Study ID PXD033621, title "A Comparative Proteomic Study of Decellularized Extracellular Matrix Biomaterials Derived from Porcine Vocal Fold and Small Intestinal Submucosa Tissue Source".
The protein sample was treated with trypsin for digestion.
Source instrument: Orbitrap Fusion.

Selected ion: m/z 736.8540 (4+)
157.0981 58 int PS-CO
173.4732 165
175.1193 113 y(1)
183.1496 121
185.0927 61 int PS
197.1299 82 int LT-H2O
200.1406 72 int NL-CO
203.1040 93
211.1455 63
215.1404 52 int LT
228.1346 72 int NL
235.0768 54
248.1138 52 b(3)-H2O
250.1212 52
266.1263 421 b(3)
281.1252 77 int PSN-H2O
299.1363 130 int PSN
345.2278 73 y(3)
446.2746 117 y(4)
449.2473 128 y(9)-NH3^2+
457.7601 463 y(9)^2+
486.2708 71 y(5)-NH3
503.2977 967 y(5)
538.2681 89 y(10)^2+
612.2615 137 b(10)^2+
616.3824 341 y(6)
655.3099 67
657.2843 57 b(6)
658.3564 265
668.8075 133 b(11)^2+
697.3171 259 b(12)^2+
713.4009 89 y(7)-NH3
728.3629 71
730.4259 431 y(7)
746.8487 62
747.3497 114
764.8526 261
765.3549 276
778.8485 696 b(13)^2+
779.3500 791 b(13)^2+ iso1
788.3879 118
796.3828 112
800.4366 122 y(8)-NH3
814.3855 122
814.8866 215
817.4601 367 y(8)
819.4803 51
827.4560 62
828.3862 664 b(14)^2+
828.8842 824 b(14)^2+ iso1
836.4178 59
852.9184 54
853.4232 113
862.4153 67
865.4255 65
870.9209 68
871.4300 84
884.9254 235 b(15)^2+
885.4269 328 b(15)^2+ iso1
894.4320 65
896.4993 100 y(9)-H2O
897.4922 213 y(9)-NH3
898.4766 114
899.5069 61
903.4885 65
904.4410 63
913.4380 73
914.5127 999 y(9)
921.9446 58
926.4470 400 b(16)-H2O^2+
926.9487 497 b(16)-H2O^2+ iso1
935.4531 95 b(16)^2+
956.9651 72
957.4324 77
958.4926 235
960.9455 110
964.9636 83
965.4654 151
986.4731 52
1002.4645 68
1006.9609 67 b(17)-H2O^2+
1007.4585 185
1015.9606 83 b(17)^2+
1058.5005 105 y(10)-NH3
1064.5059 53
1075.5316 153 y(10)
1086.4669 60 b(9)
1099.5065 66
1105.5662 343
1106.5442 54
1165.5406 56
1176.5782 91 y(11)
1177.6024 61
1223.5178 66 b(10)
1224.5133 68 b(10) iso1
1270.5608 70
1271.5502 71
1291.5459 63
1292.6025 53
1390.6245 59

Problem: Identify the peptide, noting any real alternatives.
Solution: AGHPFM(ox)WNEHLGYVLTC(cm)PSNLGTGLR (99%)

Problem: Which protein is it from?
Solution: Creatine kinase M-type (CKM, Q5XLD3), residues 267 to 292 (other genes whose proteins hold it: 1).

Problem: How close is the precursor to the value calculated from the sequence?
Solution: By calculation the m/z is 736.8522, which means an error of +2.5 ppm.

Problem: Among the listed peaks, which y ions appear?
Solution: y1, y3, y4, y5, y6, y7, y8, y9, y10 and y11.

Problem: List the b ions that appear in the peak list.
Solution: b3, b6, b9, b10, b11, b12, b13, b14, b15, b16 and b17.